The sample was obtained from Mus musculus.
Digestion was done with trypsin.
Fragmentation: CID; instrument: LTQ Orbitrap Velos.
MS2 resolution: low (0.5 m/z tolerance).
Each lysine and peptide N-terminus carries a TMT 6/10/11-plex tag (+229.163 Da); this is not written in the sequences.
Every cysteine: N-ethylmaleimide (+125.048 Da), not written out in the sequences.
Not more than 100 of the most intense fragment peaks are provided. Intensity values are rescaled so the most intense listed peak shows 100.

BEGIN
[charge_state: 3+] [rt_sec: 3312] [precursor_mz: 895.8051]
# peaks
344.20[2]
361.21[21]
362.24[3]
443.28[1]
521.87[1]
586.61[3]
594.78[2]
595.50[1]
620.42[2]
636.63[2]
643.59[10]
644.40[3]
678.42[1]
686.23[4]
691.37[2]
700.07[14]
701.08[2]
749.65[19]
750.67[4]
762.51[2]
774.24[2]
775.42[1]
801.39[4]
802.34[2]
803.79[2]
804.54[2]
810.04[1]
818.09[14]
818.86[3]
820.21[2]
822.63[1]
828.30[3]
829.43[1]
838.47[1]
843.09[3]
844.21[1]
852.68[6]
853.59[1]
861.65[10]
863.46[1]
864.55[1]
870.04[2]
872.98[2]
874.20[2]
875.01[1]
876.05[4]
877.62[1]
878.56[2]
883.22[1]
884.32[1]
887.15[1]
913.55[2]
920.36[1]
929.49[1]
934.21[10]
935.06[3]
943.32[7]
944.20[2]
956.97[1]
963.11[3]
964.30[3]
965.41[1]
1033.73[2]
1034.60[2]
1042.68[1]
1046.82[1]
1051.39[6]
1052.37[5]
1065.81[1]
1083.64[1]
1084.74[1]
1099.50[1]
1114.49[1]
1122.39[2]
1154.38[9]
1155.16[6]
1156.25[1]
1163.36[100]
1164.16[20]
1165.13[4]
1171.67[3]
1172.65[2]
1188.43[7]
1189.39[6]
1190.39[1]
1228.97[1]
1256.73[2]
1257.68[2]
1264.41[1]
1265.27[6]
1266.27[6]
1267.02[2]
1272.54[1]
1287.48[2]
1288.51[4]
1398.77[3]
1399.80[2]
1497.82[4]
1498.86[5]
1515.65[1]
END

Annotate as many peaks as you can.
mz,ion
361.21,y2
801.39,y5
964.30,y6
1051.39,y7
1188.43,y8
1287.48,y9
344.20,b1
643.59,b7^2
1398.77,b8
700.07,b8^2
1497.82,b9
749.65,b9^2
818.09,b10^2
861.65,b11^2
1163.36,b15^2
686.23,y4-H2O
934.21,b12-H2O^2
1154.38,b15-H2O^2 or b15-NH3^2
362.24,y2 M+1
802.34,y5 M+1
965.41,y6 M+1
1052.37,y7 M+1
1189.39,y8 M+1
1399.80,b8 M+1

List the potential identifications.
NVLKEENIVHSYPCDWR (confidence 99%)

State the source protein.
Isoleucine--tRNA ligase, mitochondrial (Iars2, Q8BIJ6), residues 452 to 468.

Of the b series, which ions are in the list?
b1, b7, b8, b9, b10, b11 and b15.